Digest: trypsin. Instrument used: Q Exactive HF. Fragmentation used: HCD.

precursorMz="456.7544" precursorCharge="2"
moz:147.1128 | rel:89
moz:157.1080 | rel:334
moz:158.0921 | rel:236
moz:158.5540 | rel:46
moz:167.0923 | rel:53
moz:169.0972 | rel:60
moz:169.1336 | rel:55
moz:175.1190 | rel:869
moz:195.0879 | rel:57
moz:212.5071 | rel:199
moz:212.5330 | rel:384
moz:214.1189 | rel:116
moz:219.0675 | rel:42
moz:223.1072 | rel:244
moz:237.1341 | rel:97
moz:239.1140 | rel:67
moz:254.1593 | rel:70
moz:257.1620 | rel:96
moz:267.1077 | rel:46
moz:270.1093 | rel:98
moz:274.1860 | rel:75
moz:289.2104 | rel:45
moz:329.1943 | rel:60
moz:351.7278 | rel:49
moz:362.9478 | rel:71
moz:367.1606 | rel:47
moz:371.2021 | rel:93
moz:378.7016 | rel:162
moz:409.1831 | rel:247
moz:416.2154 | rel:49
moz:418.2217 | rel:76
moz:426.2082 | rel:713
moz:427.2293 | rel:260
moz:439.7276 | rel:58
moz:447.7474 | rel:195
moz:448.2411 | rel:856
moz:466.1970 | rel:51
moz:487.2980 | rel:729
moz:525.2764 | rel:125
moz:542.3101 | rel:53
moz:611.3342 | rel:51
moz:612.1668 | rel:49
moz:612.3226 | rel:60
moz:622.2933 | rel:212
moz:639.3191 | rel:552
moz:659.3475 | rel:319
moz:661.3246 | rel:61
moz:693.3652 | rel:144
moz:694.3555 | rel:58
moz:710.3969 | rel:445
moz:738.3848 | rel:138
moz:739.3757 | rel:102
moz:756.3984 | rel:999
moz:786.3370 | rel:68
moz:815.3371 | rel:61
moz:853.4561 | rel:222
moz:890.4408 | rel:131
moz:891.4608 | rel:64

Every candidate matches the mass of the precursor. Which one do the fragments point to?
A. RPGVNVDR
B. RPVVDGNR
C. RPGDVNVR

RPGDVNVR (C).

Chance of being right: 0.99
Labelled peaks: 175.1190 [y1]; 274.1860 [y2]; 487.2980 [y4]; 659.3475 [y6]; 756.3984 [y7]; 378.7016 [y7(2+)]; 254.1593 [b2]; 426.2082 [b4]; 525.2764 [b5]; 639.3191 [b6]; 738.3848 [b7]; 157.1080 [y1-H2O]; 158.0921 [y1-NH3]; 257.1620 [y2-NH3]; 371.2021 [y3-NH3]; 739.3757 [y7-NH3]; 237.1341 [b2-NH3]; 409.1831 [b4-NH3]; 622.2933 [b6-NH3]; 710.3969 [a7]; 447.7474 [prec-H2O(2+)]; 448.2411 [prec-NH3(2+)]; 214.1189 [int(VN)]; 270.1093 [int(PGD)]